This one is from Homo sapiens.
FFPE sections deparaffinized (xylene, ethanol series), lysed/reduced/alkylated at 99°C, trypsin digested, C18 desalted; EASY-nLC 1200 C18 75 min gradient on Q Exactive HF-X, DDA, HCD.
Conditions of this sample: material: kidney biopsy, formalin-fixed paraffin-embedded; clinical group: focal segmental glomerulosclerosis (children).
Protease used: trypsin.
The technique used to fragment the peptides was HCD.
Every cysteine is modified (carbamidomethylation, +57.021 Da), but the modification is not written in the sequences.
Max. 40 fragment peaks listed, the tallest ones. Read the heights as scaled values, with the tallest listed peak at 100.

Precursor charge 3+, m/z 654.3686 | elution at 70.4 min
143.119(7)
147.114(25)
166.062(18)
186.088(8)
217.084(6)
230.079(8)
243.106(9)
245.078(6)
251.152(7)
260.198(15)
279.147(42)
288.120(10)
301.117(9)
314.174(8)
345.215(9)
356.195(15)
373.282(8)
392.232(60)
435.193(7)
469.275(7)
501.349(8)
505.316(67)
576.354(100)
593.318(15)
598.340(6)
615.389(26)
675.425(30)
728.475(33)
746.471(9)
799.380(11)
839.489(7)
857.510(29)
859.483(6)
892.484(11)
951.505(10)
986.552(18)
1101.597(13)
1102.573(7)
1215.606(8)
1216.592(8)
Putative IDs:
  [+27.9949]-HILLAVANDEELNQLLK: 90%
Modifications: formylation on the N-terminus
Calculated monoisotopic mass: 1960.0629 Da
Mass error: +10.7 ppm
Bonds covered: 16 of 16
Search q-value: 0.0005
Measured neutral mass: 1960.084 Da
Residues whose order the peaks leave open: none
Assigned peaks:
147.114 y1
166.062 b1
186.088 internal-AN
217.084 internal-DE-CO
230.079 internal-ND
245.078 internal-DE
251.152 a2
260.198 y2
279.147 b2
301.117 internal-AND
356.195 internal-LNQ
373.282 y3
392.232 b3
501.349 y4
505.316 b4
576.354 b5
615.389 y5
675.425 b6
728.475 y6
746.471 b7
839.489 y7-H2O
857.510 y7
986.552 y8
1101.597 y9
1215.606 y10
1216.592 b11-NH3